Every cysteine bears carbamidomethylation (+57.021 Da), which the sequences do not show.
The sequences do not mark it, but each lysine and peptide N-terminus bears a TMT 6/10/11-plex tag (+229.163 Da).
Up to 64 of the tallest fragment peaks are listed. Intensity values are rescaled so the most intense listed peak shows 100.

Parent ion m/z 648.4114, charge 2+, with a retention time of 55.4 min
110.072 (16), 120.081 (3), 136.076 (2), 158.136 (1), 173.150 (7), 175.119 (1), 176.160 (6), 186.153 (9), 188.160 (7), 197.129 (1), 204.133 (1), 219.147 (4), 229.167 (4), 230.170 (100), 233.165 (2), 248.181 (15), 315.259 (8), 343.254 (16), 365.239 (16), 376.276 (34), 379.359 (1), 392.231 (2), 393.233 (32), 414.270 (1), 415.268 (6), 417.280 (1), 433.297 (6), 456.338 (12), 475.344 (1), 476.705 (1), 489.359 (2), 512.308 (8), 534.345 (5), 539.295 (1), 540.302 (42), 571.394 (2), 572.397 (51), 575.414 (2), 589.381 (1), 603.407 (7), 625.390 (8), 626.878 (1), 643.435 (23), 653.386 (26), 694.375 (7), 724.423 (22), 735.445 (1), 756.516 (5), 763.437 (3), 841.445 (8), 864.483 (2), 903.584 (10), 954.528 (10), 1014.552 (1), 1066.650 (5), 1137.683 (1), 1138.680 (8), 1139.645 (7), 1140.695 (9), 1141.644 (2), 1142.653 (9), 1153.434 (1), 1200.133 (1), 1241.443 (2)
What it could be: {"YFIAPVK": 0.99}
Mods: only the fixed ones
Monoisotopic mass: 1294.8055 Da
Mass error: +2.1 ppm
Backbone bonds with an ion: 6 of 6
Protein's organism: Mus musculus
Observed mass: 1294.808 Da
Order not fixed by the main ion series: none
Peak labels: 120.081 = Imm-F, 136.076 = Imm-Y, 197.129 = int. PV, 230.170 = cleaved tag, 365.239 = a1, 376.276 = y1, 393.233 = b1, 475.344 = y2, 512.308 = a2, 540.302 = b2, 572.397 = y3, 625.390 = a3, 643.435 = y4, 653.386 = b3, 724.423 = b4, 756.516 = y5, 903.584 = y6
Another precursor seems to contribute: LLFCTGK/2 at m/z 648.89, with 433.297 = y2, 456.338 = b2, 534.345 = y3, 603.407 = b3, 694.375 = y4, 763.437 = b4, 841.445 = y5, 864.483 = b5, 954.528 = y6

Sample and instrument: Sample organism: Mus musculus. Recorded for this sample: strain: C57BL/6J; material: heart left ventricle. Proteins were subjected to digestion with trypsin. Note that the data were acquired on Q Exactive with HCD fragmentation.